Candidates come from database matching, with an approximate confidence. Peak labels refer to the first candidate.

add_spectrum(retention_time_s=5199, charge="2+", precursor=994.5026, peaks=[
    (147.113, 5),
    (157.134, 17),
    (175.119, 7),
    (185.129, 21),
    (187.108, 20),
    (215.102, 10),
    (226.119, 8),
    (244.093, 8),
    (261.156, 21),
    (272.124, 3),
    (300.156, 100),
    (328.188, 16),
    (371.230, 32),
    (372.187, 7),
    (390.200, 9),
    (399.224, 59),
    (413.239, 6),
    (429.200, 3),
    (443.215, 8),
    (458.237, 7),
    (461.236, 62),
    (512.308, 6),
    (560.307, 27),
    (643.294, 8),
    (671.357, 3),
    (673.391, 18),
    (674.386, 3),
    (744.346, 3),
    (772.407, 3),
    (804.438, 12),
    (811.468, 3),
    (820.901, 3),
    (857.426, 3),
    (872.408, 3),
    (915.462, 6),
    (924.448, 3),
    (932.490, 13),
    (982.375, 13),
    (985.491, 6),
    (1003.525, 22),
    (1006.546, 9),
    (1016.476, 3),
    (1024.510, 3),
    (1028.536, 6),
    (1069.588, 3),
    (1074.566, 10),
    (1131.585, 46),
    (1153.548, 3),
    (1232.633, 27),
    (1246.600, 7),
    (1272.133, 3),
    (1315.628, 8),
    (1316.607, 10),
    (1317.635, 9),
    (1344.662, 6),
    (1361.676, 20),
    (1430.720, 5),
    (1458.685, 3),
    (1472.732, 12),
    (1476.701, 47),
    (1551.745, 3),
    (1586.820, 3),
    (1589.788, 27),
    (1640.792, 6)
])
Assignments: 147.113 = y1 +K; 261.156 = y2 +N; 390.200 = y3 +E; 461.236 = y4 +A; 560.307 = y5 +V; 673.391 = y6 +L; 804.438 = y7 +M; 932.490 = y8 +Q; 1003.525 = y9 +A; 1074.566 = y10 +A; 1131.585 = y11 +G; 1232.633 = y12 +T; 1361.676 = y13 +E; 1476.701 = y14 +D; 1589.788 = y15 +I; 185.129 = b2 +AI; 300.156 = b3 +D; 399.224 = b4 +V; 512.308 = b5 +I; 857.426 = b8 +DET; 985.491 = b10 +GA; 1315.628 = b13 +AQM; 372.187 = y3-18; 915.462 = y8-17; 1344.662 = y13-17; 1458.685 = y14-18; 157.134 = a2; 371.230 = a4; 187.108 = int. DV-28; 215.102 = int. DV; 244.093 = int. EN; 328.188 = int. IDV; 413.239 = int. LVAE; 443.215 = int. DVID
Suggested sequence: AIDVIDETGAAQMLVAENK [0.99]
Chemical formula: C84H142N22O31S
Monoisotopic mass: 1986.9932 Da
Precursor mass error: -1.3 ppm
Explained intensity: 82%
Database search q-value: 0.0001
Stretches of unproven order: A1-I2

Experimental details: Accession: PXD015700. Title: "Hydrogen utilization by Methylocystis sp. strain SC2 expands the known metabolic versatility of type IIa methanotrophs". Material from Methylocystis hydrogenophila was analysed. Experimental condition: strain: SC2; material: cells. Enzyme used for proteolysis: trypsin. Analysis was carried out on Q Exactive.